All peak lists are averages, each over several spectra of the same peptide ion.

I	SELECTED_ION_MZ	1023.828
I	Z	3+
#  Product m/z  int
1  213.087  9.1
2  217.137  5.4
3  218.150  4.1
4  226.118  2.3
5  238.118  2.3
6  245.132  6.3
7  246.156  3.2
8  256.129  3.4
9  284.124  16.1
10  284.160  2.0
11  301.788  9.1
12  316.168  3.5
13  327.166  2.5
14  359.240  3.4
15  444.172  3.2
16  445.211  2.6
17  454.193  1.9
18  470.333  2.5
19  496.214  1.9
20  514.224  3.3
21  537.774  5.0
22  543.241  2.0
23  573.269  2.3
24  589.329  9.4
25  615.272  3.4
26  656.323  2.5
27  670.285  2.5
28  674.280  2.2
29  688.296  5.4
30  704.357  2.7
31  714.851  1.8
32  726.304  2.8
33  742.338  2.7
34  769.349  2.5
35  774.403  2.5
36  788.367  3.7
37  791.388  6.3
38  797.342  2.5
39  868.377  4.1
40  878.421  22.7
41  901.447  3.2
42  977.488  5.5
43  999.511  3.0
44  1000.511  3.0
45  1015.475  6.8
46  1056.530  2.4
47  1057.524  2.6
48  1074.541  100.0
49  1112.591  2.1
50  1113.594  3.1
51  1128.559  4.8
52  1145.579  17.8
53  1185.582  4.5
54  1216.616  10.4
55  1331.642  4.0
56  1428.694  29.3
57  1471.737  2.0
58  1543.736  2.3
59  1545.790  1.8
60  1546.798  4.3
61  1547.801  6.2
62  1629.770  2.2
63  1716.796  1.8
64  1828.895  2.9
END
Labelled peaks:
246.16,y(2) +AR
359.24,y(3) +I
589.33,y(5) +TE
704.36,y(6) +D
791.39,y(7) +S
878.42,y(8) +S
977.49,y(9) +V
1074.54,y(10) +P
537.77,y(10) 2+
1145.58,y(11) +A
1216.62,y(12) +A
1331.64,y(13) +D
1428.69,y(14) +P
714.85,y(14) 2+
1629.77,y(16) +SN
1716.80,y(17) +S
245.13,b(2) +LM
316.17,b(3) +A
445.21,b(4) +E
573.27,b(6) +GA
688.30,b(7) +D
1015.48,b(10) +VID
1128.56,b(11) +L
1185.58,b(12) +G
1056.53,y(10)-H2O
1057.52,y(10)-NH3
670.29,b(7)-H2O
769.35,b(8)-H2O
217.14,a(2)
213.09,int PD
226.12,int GPA
238.12,int PAS-H2O
256.13,int PAS
284.12,int PDA
284.16,int PVS
Proposed sequence: LMAEGADVIDLGPASSNPDAAPVSSDTEIAR
Match probability: 0.99
Mods: none
Chemical formula: C128H209N35O50S
Theoretical neutral mass: 3068.4608 Da
Share of listed intensity explained: 77%
Bonds covered: 22 of 30
Residues the ladder does not order: L1-M2, G5-A6, V8-D10, P13-A14, S16-N17, T27-E28, A30-R31

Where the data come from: The sample was sourced from Escherichia coli. Fragmented by HCD.